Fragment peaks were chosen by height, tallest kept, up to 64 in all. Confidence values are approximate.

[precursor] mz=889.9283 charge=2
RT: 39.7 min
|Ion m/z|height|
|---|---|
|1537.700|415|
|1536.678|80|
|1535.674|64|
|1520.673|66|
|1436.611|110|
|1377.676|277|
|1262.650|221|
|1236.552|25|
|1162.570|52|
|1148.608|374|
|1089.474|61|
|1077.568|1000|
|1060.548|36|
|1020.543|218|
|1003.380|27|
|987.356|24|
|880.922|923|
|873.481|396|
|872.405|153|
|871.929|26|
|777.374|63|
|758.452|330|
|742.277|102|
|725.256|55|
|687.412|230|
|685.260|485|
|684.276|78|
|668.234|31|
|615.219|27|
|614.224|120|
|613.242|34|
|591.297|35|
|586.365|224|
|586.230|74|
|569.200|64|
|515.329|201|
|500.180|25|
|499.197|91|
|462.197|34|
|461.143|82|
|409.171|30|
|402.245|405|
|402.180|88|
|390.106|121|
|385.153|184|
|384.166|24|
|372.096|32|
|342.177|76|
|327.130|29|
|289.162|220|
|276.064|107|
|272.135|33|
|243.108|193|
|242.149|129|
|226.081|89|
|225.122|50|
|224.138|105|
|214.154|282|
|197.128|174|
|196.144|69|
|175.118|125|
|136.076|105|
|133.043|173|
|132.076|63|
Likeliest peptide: QLC(cam)DNAGFDATAILNR, near certain, 99%
Elemental formula: C74H119N23O26S; Bond coverage: 14 of 15; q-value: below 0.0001; From protein: T-complex protein 1 subunit eta (NEZAVI_LOCUS1167, A0A9P0DZX5); Position in protein: 447-462; Species: Nezara viridula; Precursor neutral mass: 1777.842 Da; Stretches of unproven order: Q1-L2
Fragment ions: y10 at 1077.568 | precursor-H2O²⁺ at 880.922 | b6-NH3 at 685.260 | y14 at 1537.700 | y3 at 402.245 | y8 at 873.481 | y11 at 1148.608 | y7 at 758.452 | a2 at 214.154 | y13 at 1377.676 | y6 at 687.412 | y5 at 586.365 | y12 at 1262.650 | y2 at 289.162 | y9 at 1020.543 | y4 at 515.329 | NAG internal at 243.108 | b3-NH3 at 385.153 | Imm-C(cam) at 133.043 | b2 at 242.149 | y1 at 175.118 | C(cam)DN internal at 390.106 | b5-NH3 at 614.224 | C(cam)D internal at 276.064 | b2-H2O at 224.138 | b7-NH3 at 742.277 | b4-H2O at 499.197 | b3 at 402.180 | C(cam)DNA internal at 461.143 | b6-H2O at 684.276 | y14-NH3 at 1520.673 | b2-NH3 at 225.122 | y10-NH3 at 1060.548 | b5-H2O at 613.242 | y2-NH3 at 272.135 | b9-H2O at 1003.380 | b4-NH3 at 500.180 | b3-H2O at 384.166

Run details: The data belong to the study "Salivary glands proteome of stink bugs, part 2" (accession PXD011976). Origin (species): Nezara viridula. Sample details: material: salivary glands; sex and stage: mature female; extract: soluble protein extract, trypsin digest. For digestion, trypsin was used. Instrument | Q Exactive Plus.